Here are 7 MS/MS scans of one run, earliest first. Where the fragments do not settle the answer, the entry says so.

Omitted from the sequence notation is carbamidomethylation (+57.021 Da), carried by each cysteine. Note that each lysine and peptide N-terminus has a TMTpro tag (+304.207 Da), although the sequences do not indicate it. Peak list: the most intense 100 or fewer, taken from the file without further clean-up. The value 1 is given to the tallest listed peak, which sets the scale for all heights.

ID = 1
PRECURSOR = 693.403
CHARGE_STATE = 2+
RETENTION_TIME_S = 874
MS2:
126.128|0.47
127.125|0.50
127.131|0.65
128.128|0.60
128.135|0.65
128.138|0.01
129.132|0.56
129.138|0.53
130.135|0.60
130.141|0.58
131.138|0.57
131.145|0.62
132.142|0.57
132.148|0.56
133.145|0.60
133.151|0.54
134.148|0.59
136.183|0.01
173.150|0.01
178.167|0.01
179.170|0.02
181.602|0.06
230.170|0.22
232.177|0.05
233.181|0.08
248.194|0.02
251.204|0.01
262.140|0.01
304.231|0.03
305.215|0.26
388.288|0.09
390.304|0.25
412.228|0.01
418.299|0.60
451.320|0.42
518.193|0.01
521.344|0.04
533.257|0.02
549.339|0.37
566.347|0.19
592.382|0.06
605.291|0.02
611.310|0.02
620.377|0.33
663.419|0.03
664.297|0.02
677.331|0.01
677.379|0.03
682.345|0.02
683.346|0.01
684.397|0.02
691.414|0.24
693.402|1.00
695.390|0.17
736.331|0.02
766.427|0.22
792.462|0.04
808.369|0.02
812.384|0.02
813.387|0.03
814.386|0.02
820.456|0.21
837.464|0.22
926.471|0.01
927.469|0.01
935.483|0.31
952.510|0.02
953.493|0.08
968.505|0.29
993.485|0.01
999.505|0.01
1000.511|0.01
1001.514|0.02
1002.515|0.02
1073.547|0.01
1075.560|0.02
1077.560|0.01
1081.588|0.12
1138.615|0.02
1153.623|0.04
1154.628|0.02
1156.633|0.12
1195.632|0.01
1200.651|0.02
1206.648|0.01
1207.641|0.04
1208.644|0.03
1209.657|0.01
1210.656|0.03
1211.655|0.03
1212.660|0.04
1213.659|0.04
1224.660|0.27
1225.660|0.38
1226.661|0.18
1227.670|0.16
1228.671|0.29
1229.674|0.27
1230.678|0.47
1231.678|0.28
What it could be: none found
Precursor neutral mass: 1384.791 Da

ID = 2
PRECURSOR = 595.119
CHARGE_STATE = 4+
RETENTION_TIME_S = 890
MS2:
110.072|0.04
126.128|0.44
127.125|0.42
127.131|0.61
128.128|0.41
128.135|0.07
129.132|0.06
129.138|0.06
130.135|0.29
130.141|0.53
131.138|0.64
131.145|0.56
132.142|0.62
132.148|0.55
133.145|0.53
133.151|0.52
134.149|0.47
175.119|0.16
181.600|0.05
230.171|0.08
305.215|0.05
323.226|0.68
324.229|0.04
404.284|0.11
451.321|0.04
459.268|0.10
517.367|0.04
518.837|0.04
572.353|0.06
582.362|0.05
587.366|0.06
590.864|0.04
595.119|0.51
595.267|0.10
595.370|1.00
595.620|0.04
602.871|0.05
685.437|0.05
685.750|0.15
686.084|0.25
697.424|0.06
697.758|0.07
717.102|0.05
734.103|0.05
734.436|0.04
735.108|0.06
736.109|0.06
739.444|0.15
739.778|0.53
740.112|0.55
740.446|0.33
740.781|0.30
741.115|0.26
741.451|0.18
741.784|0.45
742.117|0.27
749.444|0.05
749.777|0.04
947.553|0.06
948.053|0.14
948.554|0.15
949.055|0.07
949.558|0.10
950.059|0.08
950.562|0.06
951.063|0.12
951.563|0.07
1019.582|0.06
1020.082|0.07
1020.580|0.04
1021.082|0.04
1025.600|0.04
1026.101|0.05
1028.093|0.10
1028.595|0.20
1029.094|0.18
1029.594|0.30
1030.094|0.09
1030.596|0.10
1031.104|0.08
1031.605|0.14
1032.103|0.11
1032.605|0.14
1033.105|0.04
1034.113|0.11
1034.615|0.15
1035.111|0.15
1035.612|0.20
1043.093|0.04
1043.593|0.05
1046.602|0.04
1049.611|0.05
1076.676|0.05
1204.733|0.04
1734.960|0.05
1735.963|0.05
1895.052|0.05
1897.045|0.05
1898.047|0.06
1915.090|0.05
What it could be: no peptide assigned
Precursor neutral mass: 2376.447 Da

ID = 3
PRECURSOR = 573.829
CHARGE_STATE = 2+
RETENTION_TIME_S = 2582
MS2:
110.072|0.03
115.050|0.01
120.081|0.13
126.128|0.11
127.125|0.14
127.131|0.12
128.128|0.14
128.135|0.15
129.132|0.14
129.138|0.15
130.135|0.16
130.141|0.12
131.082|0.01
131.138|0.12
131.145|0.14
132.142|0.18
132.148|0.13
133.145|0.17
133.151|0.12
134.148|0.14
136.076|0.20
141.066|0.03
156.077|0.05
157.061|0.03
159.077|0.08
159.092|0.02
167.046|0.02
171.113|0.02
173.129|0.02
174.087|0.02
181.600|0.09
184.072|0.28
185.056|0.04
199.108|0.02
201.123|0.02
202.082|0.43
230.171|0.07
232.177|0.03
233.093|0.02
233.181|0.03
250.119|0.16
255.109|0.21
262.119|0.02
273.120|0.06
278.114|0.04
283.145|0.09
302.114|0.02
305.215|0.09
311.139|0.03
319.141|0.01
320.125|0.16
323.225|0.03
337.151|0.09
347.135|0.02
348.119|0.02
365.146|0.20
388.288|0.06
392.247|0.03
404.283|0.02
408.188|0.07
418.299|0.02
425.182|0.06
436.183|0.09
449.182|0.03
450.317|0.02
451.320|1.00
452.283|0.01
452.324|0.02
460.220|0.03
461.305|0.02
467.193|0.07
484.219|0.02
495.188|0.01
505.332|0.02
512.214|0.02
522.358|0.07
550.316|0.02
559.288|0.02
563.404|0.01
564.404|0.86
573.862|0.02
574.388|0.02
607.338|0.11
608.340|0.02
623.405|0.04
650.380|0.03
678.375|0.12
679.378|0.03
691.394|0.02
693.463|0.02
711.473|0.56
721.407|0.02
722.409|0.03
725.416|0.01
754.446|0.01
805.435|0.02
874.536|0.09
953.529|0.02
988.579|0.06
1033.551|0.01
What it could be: no peptide assigned
Precursor neutral mass: 1145.643 Da

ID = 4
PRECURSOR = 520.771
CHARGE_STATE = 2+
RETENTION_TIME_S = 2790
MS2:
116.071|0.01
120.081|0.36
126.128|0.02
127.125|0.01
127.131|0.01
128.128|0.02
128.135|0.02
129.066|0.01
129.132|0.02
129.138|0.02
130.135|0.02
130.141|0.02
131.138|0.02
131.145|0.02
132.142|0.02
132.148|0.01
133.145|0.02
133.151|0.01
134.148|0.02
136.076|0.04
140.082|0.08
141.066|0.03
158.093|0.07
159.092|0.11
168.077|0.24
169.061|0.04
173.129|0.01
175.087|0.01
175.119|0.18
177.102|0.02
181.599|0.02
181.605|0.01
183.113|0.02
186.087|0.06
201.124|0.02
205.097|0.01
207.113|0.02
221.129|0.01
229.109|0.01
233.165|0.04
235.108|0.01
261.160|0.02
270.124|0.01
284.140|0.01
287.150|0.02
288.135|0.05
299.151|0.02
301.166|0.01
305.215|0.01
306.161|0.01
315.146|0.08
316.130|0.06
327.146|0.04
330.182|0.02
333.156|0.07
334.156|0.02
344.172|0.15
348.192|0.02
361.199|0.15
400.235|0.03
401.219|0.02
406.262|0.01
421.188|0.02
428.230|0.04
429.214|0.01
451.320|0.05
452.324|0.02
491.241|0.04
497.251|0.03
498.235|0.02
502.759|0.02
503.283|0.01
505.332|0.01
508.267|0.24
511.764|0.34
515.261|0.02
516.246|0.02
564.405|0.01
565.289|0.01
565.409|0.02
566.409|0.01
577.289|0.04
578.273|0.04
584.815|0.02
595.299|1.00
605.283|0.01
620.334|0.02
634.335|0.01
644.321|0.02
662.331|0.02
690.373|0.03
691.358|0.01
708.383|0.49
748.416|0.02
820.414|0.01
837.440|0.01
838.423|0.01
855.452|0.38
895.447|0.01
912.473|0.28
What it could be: unknown
Precursor neutral mass: 1039.527 Da

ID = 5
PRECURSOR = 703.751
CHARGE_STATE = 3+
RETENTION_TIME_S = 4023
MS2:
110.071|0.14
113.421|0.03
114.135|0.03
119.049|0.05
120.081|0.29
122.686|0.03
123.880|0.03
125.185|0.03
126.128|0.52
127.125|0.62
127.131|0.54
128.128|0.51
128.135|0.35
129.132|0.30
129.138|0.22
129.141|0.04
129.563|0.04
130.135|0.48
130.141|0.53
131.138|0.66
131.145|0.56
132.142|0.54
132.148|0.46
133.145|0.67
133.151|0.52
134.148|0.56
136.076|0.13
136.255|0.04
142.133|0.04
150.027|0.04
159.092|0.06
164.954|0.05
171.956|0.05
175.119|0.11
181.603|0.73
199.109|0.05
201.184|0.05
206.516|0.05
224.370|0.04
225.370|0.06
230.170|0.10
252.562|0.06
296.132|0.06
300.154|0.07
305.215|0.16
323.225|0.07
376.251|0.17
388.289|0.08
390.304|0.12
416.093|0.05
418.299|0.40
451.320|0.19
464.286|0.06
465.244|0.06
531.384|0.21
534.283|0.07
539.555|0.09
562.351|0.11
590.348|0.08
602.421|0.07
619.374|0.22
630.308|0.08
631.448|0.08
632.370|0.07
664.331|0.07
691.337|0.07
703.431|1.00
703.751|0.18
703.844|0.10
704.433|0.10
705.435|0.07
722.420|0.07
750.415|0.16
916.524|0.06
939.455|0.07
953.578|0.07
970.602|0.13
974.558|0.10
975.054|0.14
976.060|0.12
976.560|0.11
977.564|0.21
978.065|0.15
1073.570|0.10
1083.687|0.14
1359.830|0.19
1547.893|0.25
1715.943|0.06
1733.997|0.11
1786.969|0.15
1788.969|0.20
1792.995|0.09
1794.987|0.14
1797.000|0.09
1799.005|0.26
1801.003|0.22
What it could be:
1. ASVGMYLISKYIR (90%)
Intensity explained: 57%
Bond coverage: 7 of 12
Precursor neutral mass: 2108.231 Da
Identified fragments: reporter ion 126.128, reporter ion 127.125, reporter ion 127.131, reporter ion 128.128, reporter ion 128.135, reporter ion 129.132, reporter ion 129.138, reporter ion 129.141, reporter ion 130.135, reporter ion 130.141, reporter ion 131.138, reporter ion 131.145, reporter ion 132.142, reporter ion 132.148, reporter ion 133.145, reporter ion 133.151, reporter ion 134.148, imm(Y) 136.076, y1 175.119, intact tag 305.215, b1 376.251, b3 562.351, b4 619.374, prec+++ 703.751, a5 722.420, b5 750.415, y5-NH3 953.578, y5 970.602, y6 1083.687, y8 1359.830, y10 1547.893, y12 1733.997

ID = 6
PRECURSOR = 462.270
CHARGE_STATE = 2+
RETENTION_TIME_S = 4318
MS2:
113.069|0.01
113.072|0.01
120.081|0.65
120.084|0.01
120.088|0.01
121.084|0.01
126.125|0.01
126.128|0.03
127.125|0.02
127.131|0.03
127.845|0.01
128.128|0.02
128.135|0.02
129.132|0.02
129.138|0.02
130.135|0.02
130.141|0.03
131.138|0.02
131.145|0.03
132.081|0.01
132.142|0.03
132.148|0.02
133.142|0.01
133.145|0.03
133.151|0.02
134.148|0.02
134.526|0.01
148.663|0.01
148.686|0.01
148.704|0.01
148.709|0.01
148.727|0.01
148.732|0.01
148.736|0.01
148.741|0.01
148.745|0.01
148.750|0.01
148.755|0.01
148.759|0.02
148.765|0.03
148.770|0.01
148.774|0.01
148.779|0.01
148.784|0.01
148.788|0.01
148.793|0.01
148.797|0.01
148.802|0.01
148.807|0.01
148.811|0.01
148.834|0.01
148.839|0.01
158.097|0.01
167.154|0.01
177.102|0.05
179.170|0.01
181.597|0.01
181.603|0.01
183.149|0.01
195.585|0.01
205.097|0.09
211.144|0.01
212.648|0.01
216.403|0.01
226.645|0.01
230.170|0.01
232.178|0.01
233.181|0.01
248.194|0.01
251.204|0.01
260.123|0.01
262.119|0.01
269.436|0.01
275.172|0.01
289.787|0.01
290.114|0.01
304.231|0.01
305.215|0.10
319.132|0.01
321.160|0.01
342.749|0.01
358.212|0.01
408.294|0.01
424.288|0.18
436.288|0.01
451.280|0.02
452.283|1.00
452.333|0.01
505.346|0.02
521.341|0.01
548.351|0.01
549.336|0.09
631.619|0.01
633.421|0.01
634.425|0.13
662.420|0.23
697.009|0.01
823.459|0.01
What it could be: unidentified
Precursor neutral mass: 922.525 Da

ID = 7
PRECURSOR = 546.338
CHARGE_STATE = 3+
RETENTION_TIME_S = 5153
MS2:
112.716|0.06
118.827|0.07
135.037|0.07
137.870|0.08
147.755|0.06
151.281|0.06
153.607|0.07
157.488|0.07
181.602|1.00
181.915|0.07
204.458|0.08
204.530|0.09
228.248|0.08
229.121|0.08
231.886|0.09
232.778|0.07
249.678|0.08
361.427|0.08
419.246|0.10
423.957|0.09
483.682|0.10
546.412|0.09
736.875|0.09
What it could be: unknown
Precursor neutral mass: 1635.992 Da

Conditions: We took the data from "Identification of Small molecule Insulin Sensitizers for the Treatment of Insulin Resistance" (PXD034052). Organism(s): Mus musculus. Sample conditions: multiplex: pooled TMTpro-16plex channels of mixed experimental conditions. Peptides were produced with trypsin as the protease. Acquisition: HCD on Orbitrap Eclipse.